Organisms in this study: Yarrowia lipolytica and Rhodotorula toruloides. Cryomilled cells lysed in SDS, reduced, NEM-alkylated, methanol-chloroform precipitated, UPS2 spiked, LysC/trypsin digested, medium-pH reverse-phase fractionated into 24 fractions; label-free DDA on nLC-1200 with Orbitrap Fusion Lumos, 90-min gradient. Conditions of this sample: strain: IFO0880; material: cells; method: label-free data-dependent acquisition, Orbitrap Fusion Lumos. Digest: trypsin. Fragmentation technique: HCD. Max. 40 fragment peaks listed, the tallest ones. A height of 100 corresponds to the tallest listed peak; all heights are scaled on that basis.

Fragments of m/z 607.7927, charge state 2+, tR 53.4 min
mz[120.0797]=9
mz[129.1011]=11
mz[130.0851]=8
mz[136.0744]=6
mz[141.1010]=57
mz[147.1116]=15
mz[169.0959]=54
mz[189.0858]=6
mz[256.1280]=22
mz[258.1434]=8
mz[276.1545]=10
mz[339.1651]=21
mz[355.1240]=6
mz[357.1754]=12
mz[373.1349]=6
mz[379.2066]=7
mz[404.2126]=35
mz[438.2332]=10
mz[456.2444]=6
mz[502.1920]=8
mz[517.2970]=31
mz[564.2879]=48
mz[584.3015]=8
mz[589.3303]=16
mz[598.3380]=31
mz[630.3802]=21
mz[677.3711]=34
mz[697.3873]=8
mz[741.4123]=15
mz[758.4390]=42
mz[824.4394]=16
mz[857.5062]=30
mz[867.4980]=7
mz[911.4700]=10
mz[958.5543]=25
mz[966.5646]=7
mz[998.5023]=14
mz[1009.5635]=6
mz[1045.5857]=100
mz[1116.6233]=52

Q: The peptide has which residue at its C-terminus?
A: The residue is arginine (R).

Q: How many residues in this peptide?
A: 11 residues in total.

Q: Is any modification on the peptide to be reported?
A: Nope.

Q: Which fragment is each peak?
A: {"379.2066": "y3", "564.2879": "y5", "677.3711": "y6", "824.4394": "y7", "911.4700": "y8", "998.5023": "y9", "404.2126": "y7-NH3++", "373.1349": "b4-H2O", "189.0858": "a2", "120.0797": "imm(F)"}

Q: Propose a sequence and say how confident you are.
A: ESSSFLGQGFR, probability 99%

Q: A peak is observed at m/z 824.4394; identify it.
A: The peak at m/z 824.4394 belongs to y7, i.e. the last 7 residues (FLGQGFR), charge 1+.

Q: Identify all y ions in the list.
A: y3, y5, y6, y7, y8 and y9.